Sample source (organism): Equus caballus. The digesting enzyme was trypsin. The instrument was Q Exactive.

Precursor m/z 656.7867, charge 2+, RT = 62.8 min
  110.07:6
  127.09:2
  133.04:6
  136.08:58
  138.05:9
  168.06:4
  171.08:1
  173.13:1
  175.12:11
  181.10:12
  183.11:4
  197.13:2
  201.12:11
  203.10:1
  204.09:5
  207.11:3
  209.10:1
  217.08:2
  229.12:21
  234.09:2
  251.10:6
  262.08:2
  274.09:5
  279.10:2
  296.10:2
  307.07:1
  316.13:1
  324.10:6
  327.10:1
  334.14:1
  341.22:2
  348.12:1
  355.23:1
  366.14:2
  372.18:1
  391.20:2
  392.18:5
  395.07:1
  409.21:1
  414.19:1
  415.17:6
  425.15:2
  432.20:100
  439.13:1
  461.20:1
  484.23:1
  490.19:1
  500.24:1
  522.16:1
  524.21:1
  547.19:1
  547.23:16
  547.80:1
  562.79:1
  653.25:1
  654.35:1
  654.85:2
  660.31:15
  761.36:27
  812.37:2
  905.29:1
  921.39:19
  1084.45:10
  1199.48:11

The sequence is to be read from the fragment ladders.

The 2+ precursor at m/z 656.7867 corresponds to a neutral mass of 1311.559 Da.

y series | from C-terminus | start H2O + H+ (19.018):
y1 175.12: +156.10 = R
y3 432.20: +257.08 = tentatively C(+57.02) + P, order unknown
y4 547.23: +115.03 = D
y5 660.31: +113.08 = L/I
y6 761.36: +101.05 = T
y7 921.39: +160.03 = C(+57.02)
y8 1084.45: +163.06 = Y
y9 1199.48: +115.03 = D
The gap from the last y ion to the whole peptide (MH+) is 113.09, which corresponds to L/I

Start at 1.007 (a proton) and follow the b series from the N-terminus:
b2 229.12: +228.11 = tentatively D + L/I, or E + V, or M + P, order unknown
b3 392.18: +163.06 = Y
b5 653.25: +261.07 = tentatively C(+57.02) + T, or M(+15.99) + N, order unknown

Reading, N- to C-terminus: LDYC[+57.0215]TLD[gap 257.08]R (unresolved stretches are given as masses). Read L as L or I.

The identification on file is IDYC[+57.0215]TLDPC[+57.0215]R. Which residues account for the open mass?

257.08: PC[+57.0215], 257.083 by calculation
The peptide's calculated mass is 1311.559 Da.

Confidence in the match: high, 99%
Interpreted peaks: y3 (432.20), imm Y (136.08), y6 (761.36), b2 (229.12), y7 (921.39), y4 (547.23), y5 (660.31), y1 (175.12), y9 (1199.48), a2 (201.12), y8 (1084.45), imm C(cam) (133.04), internal-YC[+57.0215] (324.10), y3-17 (415.17), internal-DY-28 (251.10), b3 (392.18), internal-C[+57.0215]T (262.08), internal-YC[+57.0215]T (425.15), internal-DY (279.10), internal-C[+57.0215]T-28 (234.09), internal-YC[+57.0215]-28 (296.10), b5 (653.25), y7^2+ (461.20), internal-DYC[+57.0215] (439.13), y3-18 (414.19), y6-18^2+ (372.18), internal-C[+57.0215]TLD (490.19)